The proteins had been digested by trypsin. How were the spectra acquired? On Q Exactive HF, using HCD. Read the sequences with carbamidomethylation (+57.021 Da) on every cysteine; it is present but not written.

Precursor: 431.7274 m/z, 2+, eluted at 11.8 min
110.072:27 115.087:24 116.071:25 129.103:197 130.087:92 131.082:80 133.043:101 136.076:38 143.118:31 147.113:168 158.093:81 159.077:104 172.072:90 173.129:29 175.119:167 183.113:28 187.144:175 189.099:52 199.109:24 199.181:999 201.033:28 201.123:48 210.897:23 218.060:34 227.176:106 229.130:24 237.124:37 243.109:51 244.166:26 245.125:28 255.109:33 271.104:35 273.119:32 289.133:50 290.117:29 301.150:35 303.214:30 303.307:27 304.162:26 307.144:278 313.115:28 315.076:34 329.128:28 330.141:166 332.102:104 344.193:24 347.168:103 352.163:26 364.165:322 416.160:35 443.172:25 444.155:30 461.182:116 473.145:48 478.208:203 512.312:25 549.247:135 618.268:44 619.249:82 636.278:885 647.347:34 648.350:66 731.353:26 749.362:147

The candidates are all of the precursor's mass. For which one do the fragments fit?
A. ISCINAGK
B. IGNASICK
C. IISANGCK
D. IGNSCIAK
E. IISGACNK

C
In terms of matched b and y ions, the counts are 3 for A, 3 for B, 8 for C, 2 for D and 5 for E.

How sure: high
Peak assignments:
147.113 y1+
307.144 y2+
364.165 y3+
478.208 y4+
549.247 y5+
636.278 y6+
749.362 y7+
227.176 b2+
129.103 y1-H2O+
130.087 y1-NH3+
289.133 y2-H2O+
290.117 y2-NH3+
461.182 y4-NH3+
618.268 y6-H2O+
619.249 y6-NH3+
731.353 y7-H2O+
199.181 a2+
131.082 int. SA-CO
159.077 int. SA
172.072 int. NG
173.129 int. IS-CO
183.113 int. IS-H2O
201.123 int. IS
218.060 int. GC
243.109 int. ANG
255.109 int. SAN-H2O
273.119 int. SAN
330.141 int. SANG
332.102 int. NGC
133.043 immonium C(cam)